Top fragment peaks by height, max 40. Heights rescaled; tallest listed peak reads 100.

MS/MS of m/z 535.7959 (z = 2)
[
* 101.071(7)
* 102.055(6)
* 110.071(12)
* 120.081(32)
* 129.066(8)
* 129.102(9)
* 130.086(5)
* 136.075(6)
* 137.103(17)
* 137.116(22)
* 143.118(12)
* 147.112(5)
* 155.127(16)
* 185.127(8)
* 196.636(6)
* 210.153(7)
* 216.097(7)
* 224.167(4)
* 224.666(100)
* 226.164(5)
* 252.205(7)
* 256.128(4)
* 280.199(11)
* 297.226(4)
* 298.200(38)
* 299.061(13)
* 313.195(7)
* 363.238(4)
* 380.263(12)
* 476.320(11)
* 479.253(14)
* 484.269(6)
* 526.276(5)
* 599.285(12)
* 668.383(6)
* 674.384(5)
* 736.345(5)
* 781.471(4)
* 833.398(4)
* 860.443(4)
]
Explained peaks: y1 at 147.11; y6 at 674.38; y7 at 860.44; y8^2 at 479.25; y1-H2O at 129.10; y1-NH3 at 130.09; immonium Q at 101.07
Peptide: LPE[Carbamidomethyl]VQQATK - weak, 40% / none of these - weak, 60%

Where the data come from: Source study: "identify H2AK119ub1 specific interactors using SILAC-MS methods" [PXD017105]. The sample was obtained from Homo sapiens. Sample details: strain: HEK293T; material: nuclear extract pull-down; extract: mononucleosome pull-down, in-gel digest; bait: H2AK119ub1 mononucleosome and unmodified H2A mononucleosome mixed. Proteins were digested with trypsin. Tandem mass spectra were obtained on Q Exactive by means of HCD fragmentation.